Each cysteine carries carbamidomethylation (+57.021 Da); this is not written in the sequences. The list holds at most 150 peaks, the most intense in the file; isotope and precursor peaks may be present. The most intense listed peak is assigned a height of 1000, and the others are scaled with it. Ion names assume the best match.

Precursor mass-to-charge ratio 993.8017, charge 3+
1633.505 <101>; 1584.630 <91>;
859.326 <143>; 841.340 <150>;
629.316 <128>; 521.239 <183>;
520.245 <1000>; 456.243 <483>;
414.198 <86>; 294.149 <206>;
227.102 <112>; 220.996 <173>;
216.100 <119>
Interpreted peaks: int. QS = 216.100, int. PE = 227.102, y2 = 294.149, int. PSTQ = 414.198, y4-CH4SO = 456.243, y4 = 520.245, b8-H2O = 841.340, b8 = 859.326
Putative peptide: SDEHSTTTPSTQSQVDFATNVLIPEM(ox)K 0.60

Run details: The study covers Streptococcus pneumoniae TIGR4 and Streptococcus pneumoniae D39. Recorded for this sample: strain: D39; genotype: wild type; material: cell lysate; extract: size-exclusion fractions 4-5, >10 kDa, SDS-PAGE band. Digestion: trypsin. The measurements were made on Q Exactive HF.